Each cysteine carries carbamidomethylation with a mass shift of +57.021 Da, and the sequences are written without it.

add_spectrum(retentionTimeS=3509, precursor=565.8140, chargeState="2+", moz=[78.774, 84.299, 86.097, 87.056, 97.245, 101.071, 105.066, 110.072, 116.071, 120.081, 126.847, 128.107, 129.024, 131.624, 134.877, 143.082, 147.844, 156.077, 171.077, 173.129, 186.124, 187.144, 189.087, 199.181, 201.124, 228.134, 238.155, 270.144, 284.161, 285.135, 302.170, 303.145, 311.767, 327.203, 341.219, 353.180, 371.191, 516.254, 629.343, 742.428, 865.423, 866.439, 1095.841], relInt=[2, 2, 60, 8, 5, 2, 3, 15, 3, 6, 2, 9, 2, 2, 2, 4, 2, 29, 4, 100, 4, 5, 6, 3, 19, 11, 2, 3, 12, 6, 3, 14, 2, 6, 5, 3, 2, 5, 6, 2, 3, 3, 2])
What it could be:
#1 SISTIINVFH - very high, 98%
Chemical formula: C52H83N13O15
Precursor mass error: +0.3 ppm
Backbone bonds with an ion: 6 of 9
Protein match: Protein S100-A9 (S100a9, P50116)
Position in protein: 12-21
Assigned peaks:
Imm-L/I: 86.097
Imm-N: 87.056
Imm-H: 110.072
Imm-F: 120.081
y1: 156.077
int. ST-H2O: 171.077
a2: 173.129
int. ST: 189.087
b2: 201.124
int. IN: 228.134
b3-H2O: 270.144
int. IST-H2O: 284.161
y2-H2O: 285.135
int. IST: 302.170
y2: 303.145
int. INV: 327.203
int. IIN: 341.219
b4-H2O: 371.191
y4: 516.254
y5: 629.343
y6: 742.428

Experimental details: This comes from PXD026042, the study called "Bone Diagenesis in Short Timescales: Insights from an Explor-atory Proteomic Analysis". Species of origin: Rattus rattus. Recorded for this sample: material: limb bone; extract: acid-insoluble guanidine hydrochloride extract. The enzyme used for digestion was trypsin. Mass spectrometer: Q Exactive HF.